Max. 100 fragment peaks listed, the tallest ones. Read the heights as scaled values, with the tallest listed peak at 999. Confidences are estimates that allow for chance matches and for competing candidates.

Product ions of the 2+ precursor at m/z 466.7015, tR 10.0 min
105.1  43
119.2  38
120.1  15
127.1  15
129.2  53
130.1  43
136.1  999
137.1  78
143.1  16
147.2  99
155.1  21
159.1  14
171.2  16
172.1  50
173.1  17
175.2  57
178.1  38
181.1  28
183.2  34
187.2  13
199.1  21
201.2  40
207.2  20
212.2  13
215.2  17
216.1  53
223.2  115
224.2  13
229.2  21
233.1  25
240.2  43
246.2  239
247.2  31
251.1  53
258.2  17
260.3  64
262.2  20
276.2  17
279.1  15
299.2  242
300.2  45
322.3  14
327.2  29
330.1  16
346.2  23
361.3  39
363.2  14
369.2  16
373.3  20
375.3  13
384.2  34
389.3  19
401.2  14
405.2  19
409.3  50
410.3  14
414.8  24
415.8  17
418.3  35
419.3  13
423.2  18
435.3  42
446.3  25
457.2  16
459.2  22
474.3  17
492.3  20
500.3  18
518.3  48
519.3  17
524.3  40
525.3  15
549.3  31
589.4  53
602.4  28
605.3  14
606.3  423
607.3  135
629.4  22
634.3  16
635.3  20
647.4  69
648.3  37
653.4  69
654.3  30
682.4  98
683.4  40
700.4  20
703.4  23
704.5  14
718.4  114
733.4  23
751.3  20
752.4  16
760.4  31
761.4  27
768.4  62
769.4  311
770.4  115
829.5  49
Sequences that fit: {"YYGMGDAR": "near certain"}
Modified residues: none; Formula: C40H57N11O13S; Mass error: +2.8 ppm; Backbone bonds with an ion: 7 of 7; From protein: Copper amine oxidase-like protein (Nmar_0471, A9A181); Location: 681-688; Taxon: Nitrosopumilus maritimus; Neutral mass: 931.388 Da; Order not shown by the fragments: none
Labelled peaks: [(175.2, "y1"), (229.2, "y2-NH3"), (246.2, "y2"), (299.2, "a2"), (327.2, "b2"), (361.3, "y3"), (384.2, "b3"), (418.3, "y4"), (419.3, "y4 iso1"), (549.3, "y5"), (589.4, "y6-NH3"), (606.3, "y6"), (607.3, "y6 iso1"), (751.3, "y7-H2O"), (769.4, "y7"), (770.4, "y7 iso1")]

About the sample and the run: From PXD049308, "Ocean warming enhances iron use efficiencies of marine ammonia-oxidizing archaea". The origin of the sample is Nitrosopumilus maritimus SCM1. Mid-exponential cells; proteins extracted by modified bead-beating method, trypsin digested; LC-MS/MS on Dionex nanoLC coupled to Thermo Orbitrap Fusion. The proteins had been digested by trypsin. Run on Orbitrap Fusion. Fragment masses are of low resolution, good to about 0.5 m/z.